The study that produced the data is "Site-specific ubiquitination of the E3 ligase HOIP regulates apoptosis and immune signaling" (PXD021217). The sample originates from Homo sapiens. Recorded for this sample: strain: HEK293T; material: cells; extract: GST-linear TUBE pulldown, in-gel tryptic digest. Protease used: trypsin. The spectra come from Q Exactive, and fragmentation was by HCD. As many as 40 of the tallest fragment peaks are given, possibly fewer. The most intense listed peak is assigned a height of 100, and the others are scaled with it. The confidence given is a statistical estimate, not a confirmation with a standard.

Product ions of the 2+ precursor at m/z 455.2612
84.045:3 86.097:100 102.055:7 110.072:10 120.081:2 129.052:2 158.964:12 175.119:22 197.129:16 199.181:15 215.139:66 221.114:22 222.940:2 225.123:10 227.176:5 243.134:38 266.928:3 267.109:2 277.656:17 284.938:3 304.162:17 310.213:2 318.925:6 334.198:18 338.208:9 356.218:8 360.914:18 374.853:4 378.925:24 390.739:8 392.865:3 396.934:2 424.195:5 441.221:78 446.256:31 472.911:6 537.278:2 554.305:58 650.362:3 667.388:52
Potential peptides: {"ELLIHER": "very strong"}
Theoretical neutral mass: 908.5080 Da | Backbone bonds with an ion: 6 of 6 | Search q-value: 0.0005 | Protein: Ubiquitin thioesterase otulin (OTULIN, Q96BN8) | Order not fixed by the main ion series: none
Fragment ions: 84.045 (imm E-H2O) | 86.097 (imm L/I) | 102.055 (a1) | 110.072 (imm H) | 175.119 (y1) | 199.181 (int LL-CO) | 215.139 (a2) | 225.123 (b2-H2O) | 227.176 (int LL) | 243.134 (b2) | 267.109 (int HE) | 277.656 (y4 2+) | 304.162 (y2) | 334.198 (y5 2+) | 338.208 (b3-H2O) | 356.218 (b3) | 390.739 (y6 2+) | 424.195 (y3-NH3) | 441.221 (y3) | 446.256 (precursor-H2O 2+) | 537.278 (y4-NH3) | 554.305 (y4) | 650.362 (y5-NH3) | 667.388 (y5)